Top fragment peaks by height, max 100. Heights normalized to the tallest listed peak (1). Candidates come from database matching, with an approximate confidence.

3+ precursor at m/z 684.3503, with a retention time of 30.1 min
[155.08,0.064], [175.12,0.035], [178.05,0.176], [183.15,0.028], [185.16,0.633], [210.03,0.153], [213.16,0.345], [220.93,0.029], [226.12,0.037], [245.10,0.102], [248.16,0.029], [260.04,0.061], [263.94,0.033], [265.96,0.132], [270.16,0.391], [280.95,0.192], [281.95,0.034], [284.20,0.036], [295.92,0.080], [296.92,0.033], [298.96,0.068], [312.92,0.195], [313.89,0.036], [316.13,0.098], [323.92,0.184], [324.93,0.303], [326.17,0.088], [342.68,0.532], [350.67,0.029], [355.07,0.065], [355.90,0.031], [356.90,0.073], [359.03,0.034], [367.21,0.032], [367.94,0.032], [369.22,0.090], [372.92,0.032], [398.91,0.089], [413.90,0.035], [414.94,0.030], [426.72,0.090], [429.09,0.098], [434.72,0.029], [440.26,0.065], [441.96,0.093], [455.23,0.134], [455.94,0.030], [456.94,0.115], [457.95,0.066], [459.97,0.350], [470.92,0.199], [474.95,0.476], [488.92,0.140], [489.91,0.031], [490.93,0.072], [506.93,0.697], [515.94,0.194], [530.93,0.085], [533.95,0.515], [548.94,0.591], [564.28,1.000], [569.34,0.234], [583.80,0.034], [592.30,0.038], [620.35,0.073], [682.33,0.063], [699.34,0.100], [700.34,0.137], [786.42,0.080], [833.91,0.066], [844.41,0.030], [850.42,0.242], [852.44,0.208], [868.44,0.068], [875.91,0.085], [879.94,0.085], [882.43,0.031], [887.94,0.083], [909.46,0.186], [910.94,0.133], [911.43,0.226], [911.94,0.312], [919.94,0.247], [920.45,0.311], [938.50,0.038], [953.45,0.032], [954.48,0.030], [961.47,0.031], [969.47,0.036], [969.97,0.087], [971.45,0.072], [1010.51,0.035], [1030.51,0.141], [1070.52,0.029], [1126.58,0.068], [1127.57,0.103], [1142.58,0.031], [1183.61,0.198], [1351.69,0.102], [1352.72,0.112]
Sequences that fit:
1. IVAERPGTNSTGPAP[Oxidation]M[Oxidation]APPR (leaning)
Precursor neutral mass: 2050.029 Da
Fragment annotation: 175.12 y1, 185.16 a2, 213.16 b2, 226.12 internal GPA, 284.20 b3, 316.13 internal M[Oxidation]AP, 350.67 y6^2+, 369.22 y3, 434.72 y8^2+, 440.26 y4, 569.34 b5, 583.80 b12-NH3^2+, 592.30 b12^2+, 700.34 y6, 868.44 y8, 875.91 y17-NH3^2+, 887.94 y18-CH4SO^2+, 910.94 y18-H2O^2+, 911.43 y18-NH3^2+, 911.94 y18-NH3^2+ isotope, 919.94 y18^2+, 920.45 y18^2+ isotope, 938.50 b9, 1126.58 b11, 1183.61 b12, 1351.69 b14

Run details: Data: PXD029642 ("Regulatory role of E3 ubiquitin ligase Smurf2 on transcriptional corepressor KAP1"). Taxonomy: Homo sapiens. Conditions of this sample: strain: HEK293T; material: cells; genotype: FLAG-KAP1 overexpression. Digestion was done with trypsin. Instrument and fragmentation method: Q Exactive, HCD.